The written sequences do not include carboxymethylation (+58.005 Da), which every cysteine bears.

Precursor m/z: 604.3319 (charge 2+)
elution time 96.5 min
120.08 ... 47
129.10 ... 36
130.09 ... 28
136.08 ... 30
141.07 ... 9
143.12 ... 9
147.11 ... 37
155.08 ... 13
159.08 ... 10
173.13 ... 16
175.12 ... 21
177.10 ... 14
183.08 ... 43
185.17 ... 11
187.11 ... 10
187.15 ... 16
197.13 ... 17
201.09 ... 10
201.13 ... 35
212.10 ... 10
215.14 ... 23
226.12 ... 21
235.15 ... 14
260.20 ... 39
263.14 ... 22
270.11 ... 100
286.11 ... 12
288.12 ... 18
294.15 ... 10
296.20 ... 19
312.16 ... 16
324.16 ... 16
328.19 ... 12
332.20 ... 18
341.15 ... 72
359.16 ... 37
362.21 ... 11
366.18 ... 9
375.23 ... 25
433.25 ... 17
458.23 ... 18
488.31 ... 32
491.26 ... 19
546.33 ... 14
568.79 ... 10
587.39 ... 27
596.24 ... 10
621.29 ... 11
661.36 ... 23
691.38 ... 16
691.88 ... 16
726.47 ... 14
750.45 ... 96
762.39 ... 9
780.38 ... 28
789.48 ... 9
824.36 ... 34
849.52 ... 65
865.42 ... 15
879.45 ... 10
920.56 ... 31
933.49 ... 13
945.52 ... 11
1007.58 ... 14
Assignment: [+42.0106]-SASAVYVLDLK, 0.99
PTMs: acetylation on the N-terminus | Chemical formula: C55H90N12O18 | Calculated mass: 1206.6496 Da | Mass error: -0.3 ppm | Neutral mass: 1206.649 Da | Order not shown by the fragments: S1-A2
Ions assigned: 129.10: y1-H2O+, 130.09: y1-NH3+, 136.08: Y immonium, 141.07: int(AS-H2O), 147.11: y1+, 159.08: int(AS), 183.08: b2-H2O+, 201.09: b2+, 235.15: int(VY-CO), 260.20: y2+, 263.14: int(VY), 270.11: b3-H2O+, 288.12: b3+, 328.19: int(VLD), 341.15: b4-H2O+, 359.16: b4+, 362.21: int(VYV), 375.23: y3+, 433.25: int(AVYV), 458.23: b5+, 488.31: y4+, 491.26: int(YVLD), 587.39: y5+, 621.29: b6+, 750.45: y6+, 849.52: y7+, 920.56: y8+, 1007.58: y9+

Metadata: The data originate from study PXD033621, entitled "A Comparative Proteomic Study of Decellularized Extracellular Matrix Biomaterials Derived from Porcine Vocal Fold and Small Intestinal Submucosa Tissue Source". Taxonomy: Sus scrofa. Sample conditions: material: small intestinal submucosa; treatment: decellularized (commercial). The sample was digested using trypsin. Data were collected on Orbitrap Fusion.